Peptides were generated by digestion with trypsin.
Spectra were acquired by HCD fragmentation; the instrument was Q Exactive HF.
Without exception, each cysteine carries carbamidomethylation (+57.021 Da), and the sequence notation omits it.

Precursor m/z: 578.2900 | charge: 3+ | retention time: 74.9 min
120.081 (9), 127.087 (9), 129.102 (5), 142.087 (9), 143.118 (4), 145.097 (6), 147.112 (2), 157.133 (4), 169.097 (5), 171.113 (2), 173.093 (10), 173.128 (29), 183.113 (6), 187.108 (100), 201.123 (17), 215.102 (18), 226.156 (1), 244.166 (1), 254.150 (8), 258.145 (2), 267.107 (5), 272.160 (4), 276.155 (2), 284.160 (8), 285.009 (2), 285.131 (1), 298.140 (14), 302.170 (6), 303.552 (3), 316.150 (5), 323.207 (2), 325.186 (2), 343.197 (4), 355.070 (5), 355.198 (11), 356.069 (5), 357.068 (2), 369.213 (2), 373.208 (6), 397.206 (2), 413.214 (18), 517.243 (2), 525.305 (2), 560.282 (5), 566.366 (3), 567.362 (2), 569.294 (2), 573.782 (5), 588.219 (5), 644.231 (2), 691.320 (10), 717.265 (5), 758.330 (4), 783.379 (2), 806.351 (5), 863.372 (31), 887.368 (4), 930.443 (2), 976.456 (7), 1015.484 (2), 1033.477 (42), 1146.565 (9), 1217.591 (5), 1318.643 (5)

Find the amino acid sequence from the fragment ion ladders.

Precursor m/z = 578.2900, charge = 3+, neutral mass = 1731.848 Da.

Beginning at water plus a proton (19.018), read the y ions from the C-terminus:
y1 147.112: +128.094 = K
y2 276.155: +129.043 = E
y3 413.214: +137.059 = H
y4 560.282: +147.068 = F
y5 691.320: +131.038 = M
y6 806.351: +115.031 = D
y7 863.372: +57.021 = G
y8 976.456: +113.084 = L/I
y9 1033.477: +57.021 = G
y10 1146.565: +113.088 = L/I
y11 1217.591: +71.026 = A
y12 1318.643: +101.052 = T
Subtracting the last y ion from MH+: 414.21 = an open gap

Stepping through the b ions from the N-terminus, beginning from a proton (1.007):
b2 215.102: +214.095 = possibly D + V
b3 316.150: +101.048 = T

Given the precursor mass, the b ion at 316.150 and the y ion at 1318.643 break bonds that are 99.07 apart: V

Result: (214.095 Da)TVTALGLGDMFHEK, incomplete where a mass is shown. Any L could be I.

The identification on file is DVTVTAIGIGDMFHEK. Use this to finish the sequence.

Gap 214.095 -> DV (214.095)
Its calculated mass is 1731.850 Da, and the precursor gives 1731.848.

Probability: 99%
Peaks accounted for: 147.112 = y1 +K | 276.155 = y2 +E | 413.214 = y3 +H | 560.282 = y4 +F | 691.320 = y5 +M | 806.351 = y6 +D | 863.372 = y7 +G | 976.456 = y8 +I | 1033.477 = y9 +G | 517.243 = y9^2+ | 1146.565 = y10 +I | 573.782 = y10^2+ | 1217.591 = y11 +A | 1318.643 = y12 +T | 215.102 = b2 +DV | 316.150 = b3 +T | 129.102 = y1-H2O | 258.145 = y2-H2O | 298.140 = b3-H2O | 397.206 = b4-H2O | 569.294 = b6-H2O | 187.108 = a2 | 143.118 = IG-CO internal | 145.097 = TA-CO internal | 171.113 = IG internal | 173.093 = TA internal | 173.128 = VT-CO internal | 183.113 = VT-H2O internal | 201.123 = VT internal | 254.150 = VTA-H2O internal | 267.107 = HE internal | 272.160 = VTA internal | 284.160 = TVT-H2O internal | 302.170 = TVT internal | 343.197 = TAIG internal | 373.208 = TVTA internal | 120.081 = immonium F